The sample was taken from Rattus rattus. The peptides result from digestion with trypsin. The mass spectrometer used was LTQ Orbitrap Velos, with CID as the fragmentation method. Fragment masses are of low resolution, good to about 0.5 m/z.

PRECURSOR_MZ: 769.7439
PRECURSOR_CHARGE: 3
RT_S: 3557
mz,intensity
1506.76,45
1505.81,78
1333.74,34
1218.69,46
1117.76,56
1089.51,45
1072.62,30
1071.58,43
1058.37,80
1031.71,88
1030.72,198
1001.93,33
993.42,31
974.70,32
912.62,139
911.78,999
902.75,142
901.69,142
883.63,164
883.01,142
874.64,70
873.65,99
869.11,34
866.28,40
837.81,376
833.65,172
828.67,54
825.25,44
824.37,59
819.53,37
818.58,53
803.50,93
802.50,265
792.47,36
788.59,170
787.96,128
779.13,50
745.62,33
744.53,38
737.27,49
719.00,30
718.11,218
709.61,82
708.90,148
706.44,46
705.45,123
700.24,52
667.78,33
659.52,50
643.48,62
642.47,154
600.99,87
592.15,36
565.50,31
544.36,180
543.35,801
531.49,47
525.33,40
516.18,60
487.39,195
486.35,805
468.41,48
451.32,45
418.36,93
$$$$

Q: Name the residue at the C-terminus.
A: R = arginine.

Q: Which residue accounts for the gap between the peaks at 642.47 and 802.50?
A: The observed gap, 160.03, agrees with the residue mass of cysteine (C) with carbamidomethylation, 160.03.

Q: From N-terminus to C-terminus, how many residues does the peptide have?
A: Residue count: 18.

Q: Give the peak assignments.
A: 418.36 [b1], 468.41 [y4-H2O], 486.35 [y4], 487.39 [y4 iso1], 525.33 [y5-H2O], 531.49 [b2], 543.35 [y5], 544.36 [y5 iso1], 642.47 [y6], 643.48 [y6 iso1], 659.52 [b3], 708.90 [b10-H2O^2], 718.11 [b10^2], 744.53 [b11-H2O^2], 788.59 [b4], 802.50 [y7], 803.50 [y7 iso1], 833.65 [b12^2], 873.65 [y8 or a5], 883.01 [b13^2], 901.69 [b5], 911.78 [b14^2], 974.70 [y9], 1030.72 [b6], 1031.71 [b6 iso1], 1071.58 [y10-H2O], 1089.51 [y10], 1117.76 [b7], 1218.69 [b8], 1333.74 [b9], 1505.81 [b11], 1506.76 [b11 iso1]

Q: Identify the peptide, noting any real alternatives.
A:
- (itraq8)-ILQEIESTDTAC(cam)VGPTLR - 99%

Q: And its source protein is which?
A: Exocyst complex component 6 (Exoc6, O54923, Rattus norvegicus), residues 17 to 34.

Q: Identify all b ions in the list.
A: b1, b2, b3, b4, b5, b6, b7, b8, b9, b10, b11, b12, b13 and b14.

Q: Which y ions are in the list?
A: y4, y5, y6, y7, y9 and y10.